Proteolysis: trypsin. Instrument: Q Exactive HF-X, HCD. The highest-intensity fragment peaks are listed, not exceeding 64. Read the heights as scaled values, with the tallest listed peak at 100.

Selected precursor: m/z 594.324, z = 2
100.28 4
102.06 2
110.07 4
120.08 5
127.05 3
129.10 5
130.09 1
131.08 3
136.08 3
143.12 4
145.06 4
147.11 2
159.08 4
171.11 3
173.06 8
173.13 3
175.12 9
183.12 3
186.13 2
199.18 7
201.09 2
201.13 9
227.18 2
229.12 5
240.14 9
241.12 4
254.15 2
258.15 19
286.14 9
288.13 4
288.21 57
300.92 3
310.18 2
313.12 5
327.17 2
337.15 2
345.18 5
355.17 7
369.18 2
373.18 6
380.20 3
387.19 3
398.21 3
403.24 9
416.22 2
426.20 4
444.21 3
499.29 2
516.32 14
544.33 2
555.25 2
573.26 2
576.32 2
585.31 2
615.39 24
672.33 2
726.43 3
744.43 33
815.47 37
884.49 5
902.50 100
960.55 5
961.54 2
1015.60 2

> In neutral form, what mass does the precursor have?
1186.633 Da, i.e. (m/z − 1.00728) × 2.

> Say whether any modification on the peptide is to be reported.
Yes. To report: deamidation on N1.

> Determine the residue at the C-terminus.
It is arginine (R).

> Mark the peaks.
- y1 +R, 175.12
- y2 +L, 288.21
- y3 +D, 403.24
- y4 +L, 516.32
- y5 +V, 615.39
- y6 +E, 744.43
- y7 +A, 815.47
- y8 +S, 902.50
- y9 +I, 1015.60
- b2 +N(deam)G, 173.06
- b3 +I, 286.14
- b4 +S, 373.18
- b5 +A, 444.21
- b6 +E, 573.26
- b7 +V, 672.33
- y4-NH3, 499.29
- y6-H2O, 726.43
- y8-H2O, 884.49
- b4-H2O, 355.17
- b5-H2O, 426.20
- b6-H2O, 555.25
- a2, 145.06
- a3, 258.15
- a4, 345.18
- a5, 416.22
- parent-H2O(2+), 585.31
- int SA-CO, 131.08
- int GI-CO, 143.12
- int SA, 159.08
- int GI, 171.11
- int IS-CO, 173.13
- int IS-H2O, 183.12
- int AE, 201.09
- int IS, 201.13
- int EV, 229.12
- int SAEV, 387.19
- immonium E, 102.06

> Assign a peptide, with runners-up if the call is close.
N(deam)GISAEVLDLR
Estimated probability: 99%